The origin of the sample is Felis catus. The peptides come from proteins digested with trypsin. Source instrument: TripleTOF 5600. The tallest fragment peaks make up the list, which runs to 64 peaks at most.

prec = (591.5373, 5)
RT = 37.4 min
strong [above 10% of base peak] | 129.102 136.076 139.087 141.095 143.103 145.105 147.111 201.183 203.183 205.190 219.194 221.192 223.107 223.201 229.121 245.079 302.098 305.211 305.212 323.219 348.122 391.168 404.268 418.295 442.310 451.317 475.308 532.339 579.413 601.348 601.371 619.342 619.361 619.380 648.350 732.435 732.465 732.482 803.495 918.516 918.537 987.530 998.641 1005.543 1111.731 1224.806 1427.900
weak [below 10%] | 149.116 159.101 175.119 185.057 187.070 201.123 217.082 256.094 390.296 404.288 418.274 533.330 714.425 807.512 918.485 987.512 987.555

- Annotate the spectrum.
  - imm Y, 136.076
- internal DEG, 302.098
- tag ion, 305.211
- a1, 390.296
- b1, 418.295
- y2 2+, 442.310
- y1, 451.317
- b3, 532.339
- b4-H2O, 601.371
- b4, 619.380
- b5, 732.465
- b6, 803.495
- b7, 918.516
- b8-H2O, 987.530
- y3, 998.641
- b8, 1005.543
- y4, 1111.731
- y5, 1224.806

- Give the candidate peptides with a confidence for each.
  (itraq8)-LGGSLADSYLDEGFLLDK(itraq8)K(itraq8)
P(correct): 99%